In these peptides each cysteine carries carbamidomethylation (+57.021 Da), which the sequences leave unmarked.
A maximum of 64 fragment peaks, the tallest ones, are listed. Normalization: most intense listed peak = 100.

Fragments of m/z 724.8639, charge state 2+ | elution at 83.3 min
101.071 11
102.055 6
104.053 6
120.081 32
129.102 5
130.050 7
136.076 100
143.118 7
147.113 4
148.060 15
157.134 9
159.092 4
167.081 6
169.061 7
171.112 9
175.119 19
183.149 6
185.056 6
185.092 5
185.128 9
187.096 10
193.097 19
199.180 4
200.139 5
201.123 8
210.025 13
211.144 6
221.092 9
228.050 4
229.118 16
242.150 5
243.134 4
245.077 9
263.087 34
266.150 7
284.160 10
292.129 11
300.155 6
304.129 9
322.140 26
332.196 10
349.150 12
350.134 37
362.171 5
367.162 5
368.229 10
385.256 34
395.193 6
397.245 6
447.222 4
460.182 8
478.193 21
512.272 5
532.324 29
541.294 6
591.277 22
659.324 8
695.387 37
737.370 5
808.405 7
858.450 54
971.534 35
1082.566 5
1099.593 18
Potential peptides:
1. [Acetyl]-SGYQLYYFPIR	very strong
Chemical formula: C71H97N15O18
Precursor mass error: -0.2 ppm
Bonds covered: 8 of 10
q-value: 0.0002
Measured neutral mass: 1447.713 Da
Assignments:
- 101.071: immonium Q
- 102.055: a1
- 120.081: immonium F
- 130.050: b1
- 136.076: immonium Y
- 169.061: b2-H2O
- 175.119: y1
- 183.149: int PI-CO
- 193.097: int GY-CO
- 211.144: int PI
- 221.092: int GY
- 242.150: int QL
- 292.129: int YQ
- 322.140: a3
- 349.150: int GYQ
- 350.134: b3
- 368.229: y3-NH3
- 385.256: y3
- 460.182: b4-H2O
- 478.193: b4
- 532.324: y4
- 591.277: b5
- 695.387: y5
- 858.450: y6
- 971.534: y7
- 1082.566: y8-NH3
- 1099.593: y8

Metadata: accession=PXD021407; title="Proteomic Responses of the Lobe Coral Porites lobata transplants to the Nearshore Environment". Material from Porites lobata was analysed. Conditions of this sample: material: coral fragment; extract: host S9 post-mitochondrial protein fraction, tryptic digest. Digestion was done with trypsin. Precursors were fragmented using HCD; instrument: Q Exactive.